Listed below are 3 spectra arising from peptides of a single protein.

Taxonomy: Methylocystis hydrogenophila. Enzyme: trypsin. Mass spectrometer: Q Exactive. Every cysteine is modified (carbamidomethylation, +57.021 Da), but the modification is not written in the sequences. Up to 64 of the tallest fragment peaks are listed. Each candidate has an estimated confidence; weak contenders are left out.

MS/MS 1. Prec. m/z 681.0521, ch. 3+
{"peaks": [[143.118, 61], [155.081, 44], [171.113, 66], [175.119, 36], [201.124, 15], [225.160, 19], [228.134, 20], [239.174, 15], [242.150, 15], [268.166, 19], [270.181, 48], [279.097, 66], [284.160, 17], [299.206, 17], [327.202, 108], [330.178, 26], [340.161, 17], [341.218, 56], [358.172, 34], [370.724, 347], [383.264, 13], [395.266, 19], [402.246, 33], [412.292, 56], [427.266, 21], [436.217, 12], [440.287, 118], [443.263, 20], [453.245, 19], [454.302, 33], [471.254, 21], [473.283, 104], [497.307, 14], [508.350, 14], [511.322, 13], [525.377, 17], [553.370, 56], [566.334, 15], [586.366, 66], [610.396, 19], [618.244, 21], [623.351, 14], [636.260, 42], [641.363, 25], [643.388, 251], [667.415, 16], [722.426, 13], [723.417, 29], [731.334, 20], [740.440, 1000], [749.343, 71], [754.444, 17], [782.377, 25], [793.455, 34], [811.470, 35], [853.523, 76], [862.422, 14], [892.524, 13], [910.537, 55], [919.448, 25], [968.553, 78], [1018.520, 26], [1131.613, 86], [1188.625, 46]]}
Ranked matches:
1) AVVGIIGGSGVYDLPGLANIR (very strong, 99%)
Peak identities: {"175.119": "y1+", "402.246": "y3+", "473.283": "y4+", "586.366": "y5+", "643.388": "y6+", "740.440": "y7+", "370.724": "y7++", "853.523": "y8+", "427.266": "y8++", "968.553": "y9+", "1131.613": "y10+", "171.113": "b2+", "270.181": "b3+", "327.202": "b4+", "440.287": "b5+", "553.370": "b6+", "610.396": "b7+", "667.415": "b8+", "754.444": "b9+", "811.470": "b10+", "910.537": "b11+", "1188.625": "b13+", "723.417": "y7-NH3+", "793.455": "b10-H2O+", "892.524": "b11-H2O+", "143.118": "a2+", "299.206": "a4+", "412.292": "a5+", "525.377": "a6+", "155.081": "internal-PG", "228.134": "internal-NI", "242.150": "internal-GLA", "268.166": "internal-LPG", "279.097": "internal-YD", "341.218": "internal-GIIG", "383.264": "internal-VGII", "453.245": "internal-PGLAN", "566.334": "internal-PGLANI"}

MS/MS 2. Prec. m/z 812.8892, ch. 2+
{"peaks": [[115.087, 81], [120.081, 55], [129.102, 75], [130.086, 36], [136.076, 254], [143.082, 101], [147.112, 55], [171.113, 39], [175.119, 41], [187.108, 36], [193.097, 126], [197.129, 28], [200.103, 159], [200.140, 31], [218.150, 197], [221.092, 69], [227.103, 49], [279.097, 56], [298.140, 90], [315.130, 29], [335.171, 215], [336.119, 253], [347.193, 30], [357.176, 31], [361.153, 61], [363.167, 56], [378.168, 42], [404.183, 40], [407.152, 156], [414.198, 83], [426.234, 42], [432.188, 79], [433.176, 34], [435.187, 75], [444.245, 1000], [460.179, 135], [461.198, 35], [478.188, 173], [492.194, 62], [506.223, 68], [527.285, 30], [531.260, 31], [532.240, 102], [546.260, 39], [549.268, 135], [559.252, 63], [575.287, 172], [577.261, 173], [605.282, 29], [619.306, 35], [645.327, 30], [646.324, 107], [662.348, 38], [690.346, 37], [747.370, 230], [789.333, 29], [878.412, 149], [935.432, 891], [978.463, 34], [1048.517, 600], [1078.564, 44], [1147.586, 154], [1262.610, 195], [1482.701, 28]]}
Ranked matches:
1) AAGYDVIGMTAMPEAK (very strong, 99%)
Peak identities: {"147.112": "y1+", "218.150": "y2+", "347.193": "y3+", "444.245": "y4+", "575.287": "y5+", "646.324": "y6+", "935.432": "y9+", "1048.517": "y10+", "1147.586": "y11+", "1262.610": "y12+", "1482.701": "y14+", "143.082": "b2+", "200.103": "b3+", "363.167": "b4+", "577.261": "b6+", "690.346": "b7+", "747.370": "b8+", "878.412": "b9+", "129.102": "y1-H2O+", "130.086": "y1-NH3+", "200.140": "y2-H2O+", "426.234": "y4-H2O+", "460.179": "b5-H2O+", "559.252": "b6-H2O+", "115.087": "a2+", "335.171": "a4+", "549.268": "a6+", "662.348": "a7+", "171.113": "internal-IG", "193.097": "internal-GY-CO", "221.092": "internal-GY", "227.103": "internal-PE", "279.097": "internal-YD", "298.140": "internal-PEA", "336.119": "internal-GYD", "361.153": "internal-GMTA", "378.168": "internal-YDV", "435.187": "internal-GYDV", "136.076": "Imm-Y"}

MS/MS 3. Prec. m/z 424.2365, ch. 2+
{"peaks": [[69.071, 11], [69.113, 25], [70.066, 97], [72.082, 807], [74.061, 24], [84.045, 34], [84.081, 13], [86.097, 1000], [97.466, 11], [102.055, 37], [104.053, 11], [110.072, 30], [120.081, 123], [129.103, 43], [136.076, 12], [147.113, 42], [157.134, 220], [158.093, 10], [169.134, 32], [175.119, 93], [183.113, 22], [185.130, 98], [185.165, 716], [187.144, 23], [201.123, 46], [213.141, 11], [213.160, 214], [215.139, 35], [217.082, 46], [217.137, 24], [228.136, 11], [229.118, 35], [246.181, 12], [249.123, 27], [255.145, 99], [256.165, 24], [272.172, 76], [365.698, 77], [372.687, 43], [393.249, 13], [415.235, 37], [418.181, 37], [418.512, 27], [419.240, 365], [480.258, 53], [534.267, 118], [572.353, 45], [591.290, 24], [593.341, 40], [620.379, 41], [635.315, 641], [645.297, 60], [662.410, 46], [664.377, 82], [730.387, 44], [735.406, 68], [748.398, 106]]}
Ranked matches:
1) VLTDFPR (very strong, 99%)
Peak identities: {"175.119": "y1+", "272.172": "y2+", "419.240": "y3+", "534.267": "y4+", "635.315": "y5+", "748.398": "y6+", "213.160": "b2+", "158.093": "y1-NH3+", "255.145": "y2-NH3+", "730.387": "y6-H2O+", "365.698": "y6-H2O++", "185.165": "a2+", "415.235": "parent-H2O++", "187.144": "internal-LT-CO", "215.139": "internal-LT", "217.082": "internal-TD", "70.066": "Imm-P", "72.082": "Imm-V", "74.061": "Imm-T", "86.097": "Imm-L/I", "120.081": "Imm-F"}

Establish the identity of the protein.
S-methyl-5'-thioadenosine phosphorylase (mtnP, A0A3G8M640, Methylocystis rosea).

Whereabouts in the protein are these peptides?
AVVGIIGGSGVYDLPGLANIR (4-24), AAGYDVIGMTAMPEAK (177-192), VLTDFPR (243-249).

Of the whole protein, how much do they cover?
44 of 294 residues; coverage 15%.